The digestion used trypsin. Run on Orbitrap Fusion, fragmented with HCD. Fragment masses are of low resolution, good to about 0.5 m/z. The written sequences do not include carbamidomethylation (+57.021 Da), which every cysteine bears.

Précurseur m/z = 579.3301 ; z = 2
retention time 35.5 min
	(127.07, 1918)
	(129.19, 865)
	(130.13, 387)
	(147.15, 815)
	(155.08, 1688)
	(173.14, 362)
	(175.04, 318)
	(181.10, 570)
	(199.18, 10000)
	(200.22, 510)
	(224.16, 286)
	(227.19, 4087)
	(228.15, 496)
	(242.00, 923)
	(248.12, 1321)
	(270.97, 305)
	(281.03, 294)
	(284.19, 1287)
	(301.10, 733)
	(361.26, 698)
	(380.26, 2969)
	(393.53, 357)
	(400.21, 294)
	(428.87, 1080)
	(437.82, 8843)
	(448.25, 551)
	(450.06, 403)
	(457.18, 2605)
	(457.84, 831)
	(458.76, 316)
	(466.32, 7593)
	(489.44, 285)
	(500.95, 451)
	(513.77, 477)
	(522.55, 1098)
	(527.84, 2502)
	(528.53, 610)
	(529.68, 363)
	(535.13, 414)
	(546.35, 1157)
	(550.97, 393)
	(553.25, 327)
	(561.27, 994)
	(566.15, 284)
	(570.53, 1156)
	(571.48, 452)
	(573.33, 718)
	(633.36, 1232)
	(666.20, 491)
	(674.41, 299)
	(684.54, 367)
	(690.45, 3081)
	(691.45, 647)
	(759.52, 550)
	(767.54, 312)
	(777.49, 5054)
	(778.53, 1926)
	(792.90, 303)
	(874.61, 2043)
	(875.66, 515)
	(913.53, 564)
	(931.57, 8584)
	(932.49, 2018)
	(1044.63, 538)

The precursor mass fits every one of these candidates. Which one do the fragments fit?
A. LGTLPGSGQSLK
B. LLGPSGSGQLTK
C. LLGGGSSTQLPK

Choice B, LLGPSGSGQLTK. The b and y ions that match come to 3 for A, 16 for B and 10 for C.

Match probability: 99%
Ions assigned:
129.19	y1-H2O
147.15	y1
199.18	a2
227.19	b2
248.12	y2
284.19	b3
361.26	y3
380.26	y8-H2O++
428.87	y9-H2O++
437.82	y9++
466.32	y10++
489.44	y4
546.35	y5
570.53	precursor-H2O++
633.36	y6
690.45	y7
691.45	y7 M+1
759.52	y8-H2O
777.49	y8
778.53	y8 M+1
874.61	y9
875.66	y9 M+1
913.53	y10-H2O
931.57	y10
932.49	y10 M+1
1044.63	y11